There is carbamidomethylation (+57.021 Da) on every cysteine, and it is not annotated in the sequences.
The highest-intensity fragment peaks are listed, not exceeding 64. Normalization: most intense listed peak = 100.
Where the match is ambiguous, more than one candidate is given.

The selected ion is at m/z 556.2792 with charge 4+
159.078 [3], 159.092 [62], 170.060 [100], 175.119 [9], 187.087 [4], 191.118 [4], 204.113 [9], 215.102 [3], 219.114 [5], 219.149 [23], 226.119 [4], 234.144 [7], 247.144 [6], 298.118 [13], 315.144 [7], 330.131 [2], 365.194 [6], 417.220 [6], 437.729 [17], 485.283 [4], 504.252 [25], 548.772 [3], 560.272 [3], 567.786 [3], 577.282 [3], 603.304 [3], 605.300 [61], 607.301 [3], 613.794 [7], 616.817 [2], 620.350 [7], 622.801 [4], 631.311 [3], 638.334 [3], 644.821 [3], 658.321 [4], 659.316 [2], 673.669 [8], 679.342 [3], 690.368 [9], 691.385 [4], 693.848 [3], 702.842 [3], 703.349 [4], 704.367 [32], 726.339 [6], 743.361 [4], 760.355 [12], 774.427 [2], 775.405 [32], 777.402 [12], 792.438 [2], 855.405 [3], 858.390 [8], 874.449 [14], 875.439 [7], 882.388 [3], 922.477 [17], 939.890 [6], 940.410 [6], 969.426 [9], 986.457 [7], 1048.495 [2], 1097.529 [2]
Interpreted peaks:
159.09 immonium W
175.12 y1
191.12 internal-FA-CO
219.11 internal-FA
298.12 b2-NH3
315.14 b2
417.22 y3
504.25 y4
605.30 y5
679.34 y17³⁺
704.37 y6
760.36 y13-H2O²⁺
775.41 y7
922.48 y8
Proposed peptide: WQITREDQDKFAVTSQNR
ID confidence: near certain, 99%
Other candidates: none in contention
PTMs: none; Formula: C95H148N30O32; Explained intensity: 44%; Cleavages seen: 9 of 17; Protein's organism: Caulobacter vibrioides

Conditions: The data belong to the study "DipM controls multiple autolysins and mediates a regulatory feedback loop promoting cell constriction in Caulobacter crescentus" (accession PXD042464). Species: Caulobacter vibrioides. Experimental condition: strain: NA1000 derivative; material: cells; extract: anti-FLAG co-immunoprecipitation after formaldehyde crosslinking. Proteolysis: trypsin. Instrument used: Q Exactive Plus. Fragmentation used: HCD.